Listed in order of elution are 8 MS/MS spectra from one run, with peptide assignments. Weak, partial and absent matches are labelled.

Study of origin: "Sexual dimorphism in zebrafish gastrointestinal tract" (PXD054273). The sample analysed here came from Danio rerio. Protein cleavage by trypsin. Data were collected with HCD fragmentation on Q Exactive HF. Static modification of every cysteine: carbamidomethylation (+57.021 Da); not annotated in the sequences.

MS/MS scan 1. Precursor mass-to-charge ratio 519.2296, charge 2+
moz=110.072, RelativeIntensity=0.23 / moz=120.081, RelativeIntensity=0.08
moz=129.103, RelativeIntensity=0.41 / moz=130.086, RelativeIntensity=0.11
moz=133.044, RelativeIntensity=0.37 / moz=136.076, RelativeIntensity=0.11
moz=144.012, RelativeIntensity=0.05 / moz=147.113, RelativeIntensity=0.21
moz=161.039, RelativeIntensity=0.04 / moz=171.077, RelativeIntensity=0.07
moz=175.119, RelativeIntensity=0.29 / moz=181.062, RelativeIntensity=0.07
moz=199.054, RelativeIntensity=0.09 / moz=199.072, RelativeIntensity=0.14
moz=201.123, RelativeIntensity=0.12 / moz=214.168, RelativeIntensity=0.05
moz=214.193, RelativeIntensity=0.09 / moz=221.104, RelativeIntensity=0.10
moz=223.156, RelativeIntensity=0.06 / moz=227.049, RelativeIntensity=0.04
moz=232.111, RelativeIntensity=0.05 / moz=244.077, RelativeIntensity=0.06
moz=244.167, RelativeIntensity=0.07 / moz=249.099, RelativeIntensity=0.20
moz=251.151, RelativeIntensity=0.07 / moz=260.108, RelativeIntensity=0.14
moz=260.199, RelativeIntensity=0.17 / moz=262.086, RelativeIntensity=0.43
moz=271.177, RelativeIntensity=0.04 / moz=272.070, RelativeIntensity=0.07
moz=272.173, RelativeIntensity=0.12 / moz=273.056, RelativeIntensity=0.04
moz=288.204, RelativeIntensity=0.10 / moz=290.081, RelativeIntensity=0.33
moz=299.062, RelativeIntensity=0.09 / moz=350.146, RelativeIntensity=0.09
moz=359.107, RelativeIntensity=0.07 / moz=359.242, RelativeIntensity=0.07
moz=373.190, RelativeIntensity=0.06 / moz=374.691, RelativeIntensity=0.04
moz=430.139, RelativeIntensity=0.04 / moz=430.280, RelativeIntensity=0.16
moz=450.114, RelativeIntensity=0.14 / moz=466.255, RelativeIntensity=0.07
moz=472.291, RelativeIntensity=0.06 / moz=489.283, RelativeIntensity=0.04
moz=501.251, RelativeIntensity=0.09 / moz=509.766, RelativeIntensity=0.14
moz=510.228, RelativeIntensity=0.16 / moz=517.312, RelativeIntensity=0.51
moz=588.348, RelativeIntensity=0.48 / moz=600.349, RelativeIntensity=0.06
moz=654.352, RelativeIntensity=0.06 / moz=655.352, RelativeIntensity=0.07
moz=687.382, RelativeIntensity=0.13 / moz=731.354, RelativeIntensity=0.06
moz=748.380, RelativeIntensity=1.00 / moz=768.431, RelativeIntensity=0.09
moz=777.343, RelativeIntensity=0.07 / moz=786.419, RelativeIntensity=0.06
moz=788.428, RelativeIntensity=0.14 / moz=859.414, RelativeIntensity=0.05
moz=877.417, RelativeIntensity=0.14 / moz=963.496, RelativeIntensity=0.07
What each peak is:
175.119,y1
288.204,y2
359.242,y3
430.280,y4
517.312,y5
588.348,y6
748.380,y7
374.691,y7 2+
877.417,y8
290.081,b2
450.114,b3
271.177,y2-NH3
731.354,y7-NH3
859.414,y8-H2O
272.070,b2-H2O
133.044,a1
262.086,a2
510.228,parent-H2O 2+
First choice: CECASAALR
Est. probability: 99%
Next best: -
Taxon: Danio rerio | Neutral mass: 1036.445 Da

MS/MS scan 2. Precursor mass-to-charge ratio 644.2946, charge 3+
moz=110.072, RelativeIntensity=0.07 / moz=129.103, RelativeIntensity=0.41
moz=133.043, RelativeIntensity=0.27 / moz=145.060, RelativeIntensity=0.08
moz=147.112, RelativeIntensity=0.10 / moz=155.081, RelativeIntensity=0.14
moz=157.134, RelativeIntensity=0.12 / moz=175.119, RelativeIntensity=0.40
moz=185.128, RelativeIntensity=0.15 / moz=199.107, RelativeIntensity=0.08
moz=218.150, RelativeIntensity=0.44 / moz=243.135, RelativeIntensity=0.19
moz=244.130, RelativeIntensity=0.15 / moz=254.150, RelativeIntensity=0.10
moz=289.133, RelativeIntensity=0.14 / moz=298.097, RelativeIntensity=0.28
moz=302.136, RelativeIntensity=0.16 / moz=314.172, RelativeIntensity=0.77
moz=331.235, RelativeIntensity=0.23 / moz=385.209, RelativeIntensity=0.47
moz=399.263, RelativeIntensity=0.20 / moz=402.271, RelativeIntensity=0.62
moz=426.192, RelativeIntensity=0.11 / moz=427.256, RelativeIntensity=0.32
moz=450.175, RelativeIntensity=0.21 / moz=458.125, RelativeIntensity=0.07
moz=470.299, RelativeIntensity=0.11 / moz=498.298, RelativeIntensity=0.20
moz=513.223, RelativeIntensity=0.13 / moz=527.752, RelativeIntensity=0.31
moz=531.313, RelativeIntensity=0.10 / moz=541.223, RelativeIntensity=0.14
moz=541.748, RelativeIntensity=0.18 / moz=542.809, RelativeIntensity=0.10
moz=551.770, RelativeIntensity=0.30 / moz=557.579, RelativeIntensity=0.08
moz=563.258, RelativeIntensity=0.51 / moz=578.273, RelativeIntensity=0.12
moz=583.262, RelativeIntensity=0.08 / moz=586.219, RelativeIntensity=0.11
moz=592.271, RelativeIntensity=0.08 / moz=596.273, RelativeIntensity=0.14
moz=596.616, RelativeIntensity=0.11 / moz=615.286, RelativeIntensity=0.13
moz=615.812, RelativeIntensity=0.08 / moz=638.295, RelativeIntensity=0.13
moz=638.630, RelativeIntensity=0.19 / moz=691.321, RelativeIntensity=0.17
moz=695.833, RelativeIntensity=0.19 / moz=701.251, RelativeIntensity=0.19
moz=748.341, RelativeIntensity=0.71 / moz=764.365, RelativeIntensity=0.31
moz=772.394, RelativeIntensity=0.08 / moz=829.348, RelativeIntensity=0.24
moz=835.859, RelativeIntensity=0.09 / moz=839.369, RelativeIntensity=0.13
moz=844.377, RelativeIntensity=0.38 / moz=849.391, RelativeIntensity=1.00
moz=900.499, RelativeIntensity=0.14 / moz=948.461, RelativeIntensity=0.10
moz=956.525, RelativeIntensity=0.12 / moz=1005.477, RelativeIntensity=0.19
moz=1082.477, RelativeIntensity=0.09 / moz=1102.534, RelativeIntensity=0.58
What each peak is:
175.119,y1
450.175,y3
563.258,y4
691.321,y5
748.341,y6
849.391,y7
948.461,y8
1005.477,y9
1102.534,y10
551.770,y10 2+
615.812,y11 2+
695.833,y12 2+
764.365,y13 2+
844.377,y14 2+
596.273,y15 3+
615.286,y16 3+
145.060,b2
244.130,b3
541.223,b5
701.251,b6
829.348,b7
1082.477,b10
541.748,b10 2+
592.271,b11 2+
835.859,y14-NH3 2+
583.262,b11-H2O 2+
513.223,a5
638.295,parent-H2O 3+
155.081,int(PG)
254.150,int(PGV)
289.133,int(CK)
298.097,int(CH)
426.192,int(HCK)
458.125,int(CHC)
110.072,imm(H)
133.043,imm(C(cam))
638.630,parent-H2O 3+ M+1
First choice: SGVCHCKPGVTGQLCDR
Est. probability: 99%
Next best: -
Taxon: Danio rerio | Neutral mass: 1929.862 Da

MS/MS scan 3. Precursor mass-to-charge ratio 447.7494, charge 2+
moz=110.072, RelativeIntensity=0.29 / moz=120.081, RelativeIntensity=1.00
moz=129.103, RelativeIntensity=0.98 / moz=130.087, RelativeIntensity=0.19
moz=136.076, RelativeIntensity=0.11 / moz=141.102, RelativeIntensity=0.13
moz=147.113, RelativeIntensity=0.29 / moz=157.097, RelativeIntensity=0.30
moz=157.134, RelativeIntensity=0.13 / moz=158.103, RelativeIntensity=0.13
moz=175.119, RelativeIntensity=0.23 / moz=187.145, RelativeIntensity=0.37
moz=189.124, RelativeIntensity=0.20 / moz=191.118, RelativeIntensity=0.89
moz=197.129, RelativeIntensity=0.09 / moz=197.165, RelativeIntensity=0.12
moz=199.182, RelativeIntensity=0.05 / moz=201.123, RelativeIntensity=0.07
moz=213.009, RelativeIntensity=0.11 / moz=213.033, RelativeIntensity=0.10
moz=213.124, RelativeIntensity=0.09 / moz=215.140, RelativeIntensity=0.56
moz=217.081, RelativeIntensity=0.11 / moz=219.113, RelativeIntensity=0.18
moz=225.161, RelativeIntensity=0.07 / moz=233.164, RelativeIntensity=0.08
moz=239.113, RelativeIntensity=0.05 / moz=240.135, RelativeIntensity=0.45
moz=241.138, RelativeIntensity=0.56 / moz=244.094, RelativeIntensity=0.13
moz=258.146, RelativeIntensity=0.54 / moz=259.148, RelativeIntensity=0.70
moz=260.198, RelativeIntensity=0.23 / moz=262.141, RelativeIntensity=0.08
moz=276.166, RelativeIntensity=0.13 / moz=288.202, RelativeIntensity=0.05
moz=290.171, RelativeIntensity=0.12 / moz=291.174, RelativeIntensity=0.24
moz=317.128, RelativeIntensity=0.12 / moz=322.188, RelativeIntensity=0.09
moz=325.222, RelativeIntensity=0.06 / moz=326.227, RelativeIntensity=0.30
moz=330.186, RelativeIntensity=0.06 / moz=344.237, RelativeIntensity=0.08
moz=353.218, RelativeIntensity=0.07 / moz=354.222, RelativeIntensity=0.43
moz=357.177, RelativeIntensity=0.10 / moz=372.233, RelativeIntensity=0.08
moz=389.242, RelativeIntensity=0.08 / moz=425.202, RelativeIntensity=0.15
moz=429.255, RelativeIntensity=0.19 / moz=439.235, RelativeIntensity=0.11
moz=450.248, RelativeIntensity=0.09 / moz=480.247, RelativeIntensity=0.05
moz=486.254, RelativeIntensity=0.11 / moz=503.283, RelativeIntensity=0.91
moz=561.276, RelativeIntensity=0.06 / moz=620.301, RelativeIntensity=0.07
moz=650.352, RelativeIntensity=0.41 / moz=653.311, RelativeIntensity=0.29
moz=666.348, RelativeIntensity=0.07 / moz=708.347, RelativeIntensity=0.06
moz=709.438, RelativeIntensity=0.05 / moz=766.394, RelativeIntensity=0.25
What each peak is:
147.113,y1
262.141,y2
425.202,y3
653.311,y5
766.394,y6
129.103,y1-H2O
130.087,y1-NH3
225.161,b2-NH3
439.235,parent-NH3 2+
136.076,imm(Y)
First choice: KLLDYDK
Est. probability: 90%
Next best: -
Taxon: Danio rerio | Neutral mass: 893.484 Da

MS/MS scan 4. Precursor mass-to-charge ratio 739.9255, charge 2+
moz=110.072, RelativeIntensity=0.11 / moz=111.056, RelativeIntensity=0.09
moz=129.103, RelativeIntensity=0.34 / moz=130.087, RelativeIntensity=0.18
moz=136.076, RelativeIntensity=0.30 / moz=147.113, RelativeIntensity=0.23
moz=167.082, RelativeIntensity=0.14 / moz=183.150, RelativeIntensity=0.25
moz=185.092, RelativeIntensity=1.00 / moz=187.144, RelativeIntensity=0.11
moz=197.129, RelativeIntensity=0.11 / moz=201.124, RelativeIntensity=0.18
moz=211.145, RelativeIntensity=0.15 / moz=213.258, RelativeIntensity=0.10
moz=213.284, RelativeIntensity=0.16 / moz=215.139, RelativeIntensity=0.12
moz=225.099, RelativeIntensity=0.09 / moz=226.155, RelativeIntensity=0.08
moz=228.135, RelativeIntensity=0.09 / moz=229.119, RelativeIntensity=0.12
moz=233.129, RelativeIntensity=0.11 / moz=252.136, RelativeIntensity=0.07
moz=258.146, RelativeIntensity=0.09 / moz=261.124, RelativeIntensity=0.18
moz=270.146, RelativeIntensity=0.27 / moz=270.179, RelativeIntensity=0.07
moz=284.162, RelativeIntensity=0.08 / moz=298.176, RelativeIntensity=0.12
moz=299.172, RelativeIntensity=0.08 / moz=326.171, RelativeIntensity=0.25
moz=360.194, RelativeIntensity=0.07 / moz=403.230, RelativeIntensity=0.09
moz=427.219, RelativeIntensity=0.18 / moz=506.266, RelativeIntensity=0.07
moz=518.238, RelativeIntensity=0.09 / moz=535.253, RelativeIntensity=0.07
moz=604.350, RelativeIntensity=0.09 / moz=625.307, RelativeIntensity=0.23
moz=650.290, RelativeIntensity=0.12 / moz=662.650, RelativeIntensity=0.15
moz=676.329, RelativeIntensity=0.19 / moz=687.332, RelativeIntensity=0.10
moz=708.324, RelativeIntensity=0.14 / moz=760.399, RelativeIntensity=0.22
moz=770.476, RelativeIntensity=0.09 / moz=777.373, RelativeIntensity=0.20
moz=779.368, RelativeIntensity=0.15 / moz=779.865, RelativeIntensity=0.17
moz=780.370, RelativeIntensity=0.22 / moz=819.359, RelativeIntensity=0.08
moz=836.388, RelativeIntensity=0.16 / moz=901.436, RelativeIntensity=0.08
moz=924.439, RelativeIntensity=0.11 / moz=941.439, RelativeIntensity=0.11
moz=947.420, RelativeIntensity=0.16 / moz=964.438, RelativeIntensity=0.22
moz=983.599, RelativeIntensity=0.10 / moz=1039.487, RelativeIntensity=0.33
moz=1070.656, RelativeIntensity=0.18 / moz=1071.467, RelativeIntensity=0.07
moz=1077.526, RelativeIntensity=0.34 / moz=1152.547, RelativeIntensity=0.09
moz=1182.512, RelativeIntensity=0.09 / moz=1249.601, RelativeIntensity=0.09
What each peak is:
770.476,y7
983.599,y9
604.350,y11 2+
110.072,imm(H)
First choice: AISHSNVVINLVGR
Est. probability: 60%
Next best: -
Neutral mass: 1477.836 Da

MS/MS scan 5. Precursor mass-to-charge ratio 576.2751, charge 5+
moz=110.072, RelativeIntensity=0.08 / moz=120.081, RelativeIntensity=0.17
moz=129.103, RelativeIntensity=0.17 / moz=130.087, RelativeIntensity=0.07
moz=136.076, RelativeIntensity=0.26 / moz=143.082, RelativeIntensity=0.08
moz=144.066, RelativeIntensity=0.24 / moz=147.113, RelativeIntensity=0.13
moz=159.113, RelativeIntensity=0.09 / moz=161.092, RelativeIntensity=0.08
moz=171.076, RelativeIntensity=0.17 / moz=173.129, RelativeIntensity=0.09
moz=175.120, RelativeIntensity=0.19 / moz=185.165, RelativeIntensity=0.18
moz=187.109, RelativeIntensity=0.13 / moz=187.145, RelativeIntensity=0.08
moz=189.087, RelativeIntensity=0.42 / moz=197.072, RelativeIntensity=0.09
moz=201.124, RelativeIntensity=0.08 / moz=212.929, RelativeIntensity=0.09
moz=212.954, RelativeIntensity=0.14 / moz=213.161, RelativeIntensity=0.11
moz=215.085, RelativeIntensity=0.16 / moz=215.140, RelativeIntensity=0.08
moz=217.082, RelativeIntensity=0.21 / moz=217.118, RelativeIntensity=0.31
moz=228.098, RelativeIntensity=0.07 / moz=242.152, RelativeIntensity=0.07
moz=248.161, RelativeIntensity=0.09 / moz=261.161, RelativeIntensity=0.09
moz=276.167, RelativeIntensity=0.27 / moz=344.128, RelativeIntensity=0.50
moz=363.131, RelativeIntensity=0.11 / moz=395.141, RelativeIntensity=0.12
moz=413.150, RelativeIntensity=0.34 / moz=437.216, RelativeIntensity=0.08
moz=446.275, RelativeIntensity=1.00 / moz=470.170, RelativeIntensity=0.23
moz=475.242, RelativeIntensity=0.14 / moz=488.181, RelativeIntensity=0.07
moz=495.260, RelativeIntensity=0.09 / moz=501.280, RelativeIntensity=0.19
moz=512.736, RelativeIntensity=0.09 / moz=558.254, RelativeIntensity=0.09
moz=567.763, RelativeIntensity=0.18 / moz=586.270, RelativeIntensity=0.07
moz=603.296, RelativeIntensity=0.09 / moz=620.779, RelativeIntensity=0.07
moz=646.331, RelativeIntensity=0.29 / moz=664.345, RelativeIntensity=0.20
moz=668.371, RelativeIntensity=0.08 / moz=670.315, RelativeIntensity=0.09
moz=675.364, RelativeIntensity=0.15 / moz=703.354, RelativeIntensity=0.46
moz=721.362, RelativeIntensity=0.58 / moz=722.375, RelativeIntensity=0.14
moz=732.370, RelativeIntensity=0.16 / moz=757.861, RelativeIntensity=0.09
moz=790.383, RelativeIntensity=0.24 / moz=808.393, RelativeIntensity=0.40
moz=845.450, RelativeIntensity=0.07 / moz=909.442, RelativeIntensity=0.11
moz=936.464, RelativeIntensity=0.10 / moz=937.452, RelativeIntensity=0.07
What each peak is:
147.113,y1
248.161,y2
732.370,y6
845.450,y7
495.260,y9 2+
603.296,y11 2+
217.082,b2
670.315,b12 2+
129.103,y1-H2O
130.087,y1-NH3
668.371,y6-CH4SO
189.087,a2
110.072,imm(H)
120.081,imm(F)
136.076,imm(Y)
First choice: DTVSSGNHIHYQFSVTDGSLTM(+15.99)HVTK
Est. probability: 90%
Next best: -
Taxon: Danio rerio | Neutral mass: 2876.339 Da

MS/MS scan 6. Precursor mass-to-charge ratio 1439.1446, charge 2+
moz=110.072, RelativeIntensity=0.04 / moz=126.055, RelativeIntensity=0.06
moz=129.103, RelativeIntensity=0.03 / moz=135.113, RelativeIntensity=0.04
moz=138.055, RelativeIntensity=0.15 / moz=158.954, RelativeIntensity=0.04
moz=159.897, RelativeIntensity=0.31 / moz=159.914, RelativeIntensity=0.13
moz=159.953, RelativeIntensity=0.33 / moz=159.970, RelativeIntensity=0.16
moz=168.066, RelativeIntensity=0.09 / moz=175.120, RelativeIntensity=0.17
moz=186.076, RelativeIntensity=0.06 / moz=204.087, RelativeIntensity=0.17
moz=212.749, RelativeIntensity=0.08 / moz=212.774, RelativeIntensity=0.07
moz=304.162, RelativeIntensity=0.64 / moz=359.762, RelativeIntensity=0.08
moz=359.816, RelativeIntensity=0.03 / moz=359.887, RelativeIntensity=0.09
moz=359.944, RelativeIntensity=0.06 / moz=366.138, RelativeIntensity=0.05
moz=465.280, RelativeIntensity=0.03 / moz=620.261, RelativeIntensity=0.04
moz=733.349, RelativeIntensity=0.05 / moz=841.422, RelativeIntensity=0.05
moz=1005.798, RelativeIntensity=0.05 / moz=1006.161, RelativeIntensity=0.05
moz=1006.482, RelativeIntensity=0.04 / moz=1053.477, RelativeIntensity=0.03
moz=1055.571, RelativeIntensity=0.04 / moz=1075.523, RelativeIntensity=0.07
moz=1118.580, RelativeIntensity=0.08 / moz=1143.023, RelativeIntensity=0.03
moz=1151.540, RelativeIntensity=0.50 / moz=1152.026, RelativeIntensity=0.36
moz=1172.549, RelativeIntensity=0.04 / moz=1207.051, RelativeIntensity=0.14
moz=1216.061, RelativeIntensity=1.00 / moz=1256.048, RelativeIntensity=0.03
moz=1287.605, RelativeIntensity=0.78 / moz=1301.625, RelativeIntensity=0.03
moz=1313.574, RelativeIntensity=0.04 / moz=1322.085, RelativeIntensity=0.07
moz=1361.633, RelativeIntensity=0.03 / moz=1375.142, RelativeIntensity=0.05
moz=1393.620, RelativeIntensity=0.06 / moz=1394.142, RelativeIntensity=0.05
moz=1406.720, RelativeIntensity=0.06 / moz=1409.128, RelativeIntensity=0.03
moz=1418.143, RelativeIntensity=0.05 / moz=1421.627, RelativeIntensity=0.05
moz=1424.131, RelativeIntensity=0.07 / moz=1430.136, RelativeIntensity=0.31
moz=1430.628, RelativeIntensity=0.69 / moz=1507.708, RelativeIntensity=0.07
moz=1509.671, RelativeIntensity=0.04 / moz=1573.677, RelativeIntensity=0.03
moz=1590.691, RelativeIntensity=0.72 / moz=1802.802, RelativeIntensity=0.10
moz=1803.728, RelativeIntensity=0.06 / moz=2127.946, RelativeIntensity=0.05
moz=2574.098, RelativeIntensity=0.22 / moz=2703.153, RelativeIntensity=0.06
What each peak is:
175.120,y1
304.162,y2
620.261,y5
733.349,y6
1172.549,y9
1590.691,y13
1053.477,y17 2+
1151.540,y19 2+
1216.061,y20 2+
1322.085,y22 2+
1075.523,b9
1287.605,b11
2574.098,b22
2703.153,b23
1573.677,y13-NH3
1143.023,y19-NH3 2+
1207.051,y20-H2O 2+
1313.574,y22-NH3 2+
2127.946,b18-NH3
1430.136,parent-H2O 2+
1430.628,parent-NH3 2+
First choice: FSPDEPVFRPDGNSCYYILSNDER
Est. probability: 90%
Next best: -
Taxon: Danio rerio | Neutral mass: 2876.275 Da

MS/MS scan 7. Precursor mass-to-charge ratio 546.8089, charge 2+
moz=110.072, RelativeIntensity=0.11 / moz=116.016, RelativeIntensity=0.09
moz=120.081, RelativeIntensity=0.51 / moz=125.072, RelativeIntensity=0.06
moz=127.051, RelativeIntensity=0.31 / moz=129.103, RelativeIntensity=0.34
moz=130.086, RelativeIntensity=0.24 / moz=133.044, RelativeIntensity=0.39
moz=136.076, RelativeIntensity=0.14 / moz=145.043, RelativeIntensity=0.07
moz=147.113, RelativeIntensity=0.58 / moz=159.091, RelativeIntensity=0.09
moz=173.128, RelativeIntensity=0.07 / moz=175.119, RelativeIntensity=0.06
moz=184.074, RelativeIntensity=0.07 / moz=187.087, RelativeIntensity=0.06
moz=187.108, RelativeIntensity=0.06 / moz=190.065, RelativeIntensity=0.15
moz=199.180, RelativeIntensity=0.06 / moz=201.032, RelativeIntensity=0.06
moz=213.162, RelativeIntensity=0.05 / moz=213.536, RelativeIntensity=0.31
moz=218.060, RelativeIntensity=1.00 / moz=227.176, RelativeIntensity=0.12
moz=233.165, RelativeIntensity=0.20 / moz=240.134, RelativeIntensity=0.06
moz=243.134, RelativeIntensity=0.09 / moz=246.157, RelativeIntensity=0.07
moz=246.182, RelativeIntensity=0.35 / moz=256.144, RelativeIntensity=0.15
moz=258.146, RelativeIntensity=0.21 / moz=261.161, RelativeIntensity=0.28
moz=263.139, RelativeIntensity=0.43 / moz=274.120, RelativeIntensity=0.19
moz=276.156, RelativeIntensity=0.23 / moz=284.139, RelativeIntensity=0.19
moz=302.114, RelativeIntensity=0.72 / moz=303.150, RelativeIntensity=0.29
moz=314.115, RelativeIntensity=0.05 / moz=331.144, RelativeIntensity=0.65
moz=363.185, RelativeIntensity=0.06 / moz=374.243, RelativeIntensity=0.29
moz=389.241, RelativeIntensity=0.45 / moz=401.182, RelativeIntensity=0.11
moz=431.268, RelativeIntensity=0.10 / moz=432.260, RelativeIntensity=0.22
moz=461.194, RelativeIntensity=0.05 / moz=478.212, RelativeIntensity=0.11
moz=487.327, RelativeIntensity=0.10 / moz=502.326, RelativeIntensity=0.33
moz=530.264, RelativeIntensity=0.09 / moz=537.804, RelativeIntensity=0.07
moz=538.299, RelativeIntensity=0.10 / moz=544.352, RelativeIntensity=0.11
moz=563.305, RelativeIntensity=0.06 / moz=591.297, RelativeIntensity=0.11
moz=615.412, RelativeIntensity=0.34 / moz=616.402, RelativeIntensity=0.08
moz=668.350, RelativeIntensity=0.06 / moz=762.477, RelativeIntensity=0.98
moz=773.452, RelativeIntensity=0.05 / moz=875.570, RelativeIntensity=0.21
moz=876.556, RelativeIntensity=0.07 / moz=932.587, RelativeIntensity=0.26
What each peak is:
147.113,y1
276.156,y2
389.241,y3
502.326,y4
615.412,y5
762.477,y6
875.570,y7
932.587,y8
218.060,b2
331.144,b3
478.212,b4
591.297,b5
129.103,y1-H2O
130.086,y1-NH3
258.146,y2-H2O
133.044,a1
190.065,a2
303.150,a3
563.305,a5
537.804,parent-H2O 2+
538.299,parent-NH3 2+
199.180,int(LI-CO)
227.176,int(LI)
233.165,int(IF-CO)
243.134,int(LE)
261.161,int(IF)
374.243,int(IFL)
431.268,int(GIFL)
487.327,int(IFLI)
120.081,imm(F)
First choice: CGIFLILEK
Est. probability: 99%
Next best: -
Taxon: Danio rerio | Neutral mass: 1091.603 Da

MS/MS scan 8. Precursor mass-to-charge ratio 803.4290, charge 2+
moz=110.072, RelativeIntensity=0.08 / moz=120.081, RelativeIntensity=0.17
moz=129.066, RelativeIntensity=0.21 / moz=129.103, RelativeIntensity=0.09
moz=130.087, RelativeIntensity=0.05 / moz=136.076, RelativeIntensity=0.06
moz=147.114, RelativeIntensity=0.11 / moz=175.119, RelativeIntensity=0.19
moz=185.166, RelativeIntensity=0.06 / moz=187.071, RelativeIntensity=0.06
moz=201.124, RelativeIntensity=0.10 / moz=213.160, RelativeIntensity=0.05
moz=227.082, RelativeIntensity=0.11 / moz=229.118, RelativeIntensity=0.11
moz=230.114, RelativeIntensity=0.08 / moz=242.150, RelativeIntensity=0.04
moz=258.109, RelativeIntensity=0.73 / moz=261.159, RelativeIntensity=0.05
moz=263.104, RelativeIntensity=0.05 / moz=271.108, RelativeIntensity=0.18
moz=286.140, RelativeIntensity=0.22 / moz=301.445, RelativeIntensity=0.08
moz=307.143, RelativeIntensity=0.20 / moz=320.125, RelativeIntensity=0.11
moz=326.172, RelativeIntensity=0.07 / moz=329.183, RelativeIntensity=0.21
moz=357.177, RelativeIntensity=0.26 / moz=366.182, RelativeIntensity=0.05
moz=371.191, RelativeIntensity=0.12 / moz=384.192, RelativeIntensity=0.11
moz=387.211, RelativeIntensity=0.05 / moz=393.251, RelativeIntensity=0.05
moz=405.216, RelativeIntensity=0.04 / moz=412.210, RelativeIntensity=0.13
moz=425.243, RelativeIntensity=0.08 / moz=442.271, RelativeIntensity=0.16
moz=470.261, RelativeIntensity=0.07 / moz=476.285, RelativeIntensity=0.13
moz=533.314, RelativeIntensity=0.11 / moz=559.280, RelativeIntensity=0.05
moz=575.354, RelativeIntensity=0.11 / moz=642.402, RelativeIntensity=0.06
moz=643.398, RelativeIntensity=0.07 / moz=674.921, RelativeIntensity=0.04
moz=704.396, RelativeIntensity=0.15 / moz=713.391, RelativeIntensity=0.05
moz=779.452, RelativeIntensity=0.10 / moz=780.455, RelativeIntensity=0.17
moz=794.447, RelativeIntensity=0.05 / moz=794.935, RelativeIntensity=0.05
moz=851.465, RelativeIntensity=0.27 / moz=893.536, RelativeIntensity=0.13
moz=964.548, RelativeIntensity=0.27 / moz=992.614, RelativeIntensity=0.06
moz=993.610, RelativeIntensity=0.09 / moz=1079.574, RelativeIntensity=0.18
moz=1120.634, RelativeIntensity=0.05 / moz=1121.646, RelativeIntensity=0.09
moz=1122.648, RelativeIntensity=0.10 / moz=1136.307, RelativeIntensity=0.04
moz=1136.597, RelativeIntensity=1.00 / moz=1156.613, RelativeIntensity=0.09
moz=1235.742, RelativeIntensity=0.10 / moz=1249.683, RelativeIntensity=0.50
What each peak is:
175.119,y1
476.285,y4
575.354,y5
704.396,y6
851.465,y7
964.548,y8
1079.574,y9
1136.597,y10
1249.683,y11
129.066,b2
258.109,b3
357.177,b4
470.261,b5
230.114,a3
329.183,a4
185.166,int(VL-CO)
187.071,int(GE)
201.124,int(EV-CO)
213.160,int(VL)
229.118,int(EV)
261.159,int(LF)
286.140,int(GEV)
120.081,imm(F)
First choice: AGEVLGDLFEVSTIR
Est. probability: 99%
Next best: -
Neutral mass: 1604.843 Da